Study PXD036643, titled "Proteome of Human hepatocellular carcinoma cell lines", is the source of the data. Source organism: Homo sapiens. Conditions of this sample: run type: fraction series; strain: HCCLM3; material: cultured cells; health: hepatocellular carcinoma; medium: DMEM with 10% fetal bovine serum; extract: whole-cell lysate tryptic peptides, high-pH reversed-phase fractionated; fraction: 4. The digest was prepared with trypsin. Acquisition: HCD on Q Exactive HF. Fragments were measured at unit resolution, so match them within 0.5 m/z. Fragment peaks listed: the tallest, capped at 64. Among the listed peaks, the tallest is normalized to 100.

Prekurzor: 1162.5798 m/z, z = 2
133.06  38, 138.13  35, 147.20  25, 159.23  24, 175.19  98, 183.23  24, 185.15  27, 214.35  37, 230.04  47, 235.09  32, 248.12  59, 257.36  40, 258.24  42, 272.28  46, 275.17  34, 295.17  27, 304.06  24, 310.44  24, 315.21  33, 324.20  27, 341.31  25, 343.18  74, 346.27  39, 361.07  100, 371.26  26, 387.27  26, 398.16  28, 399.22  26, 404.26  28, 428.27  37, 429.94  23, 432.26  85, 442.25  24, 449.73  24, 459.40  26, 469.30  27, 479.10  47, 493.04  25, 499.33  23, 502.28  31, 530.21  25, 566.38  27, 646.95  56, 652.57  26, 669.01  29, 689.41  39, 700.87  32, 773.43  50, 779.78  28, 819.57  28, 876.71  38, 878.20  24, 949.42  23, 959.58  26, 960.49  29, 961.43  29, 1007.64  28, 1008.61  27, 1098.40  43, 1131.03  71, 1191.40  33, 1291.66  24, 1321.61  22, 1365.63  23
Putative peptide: C[Carbamidomethyl]SLALPHDESVTQLGQELAQK
Confidence: probable
Error: -1.2 ppm; Intensity explained: 28%; Organism: Homo sapiens; Stretches of unproven order: C1-S2, L5-L14, G15-E17
Peaks accounted for: b3 (361.07); b4 (432.26); b3-H2O (343.18); b2 (248.12); y7 (773.43); b2-H2O (230.04); y3 (346.27); a1 (133.06); y2 (275.17); a4 (404.26); y4 (459.40); y1 (147.20); y4-NH3 (442.25)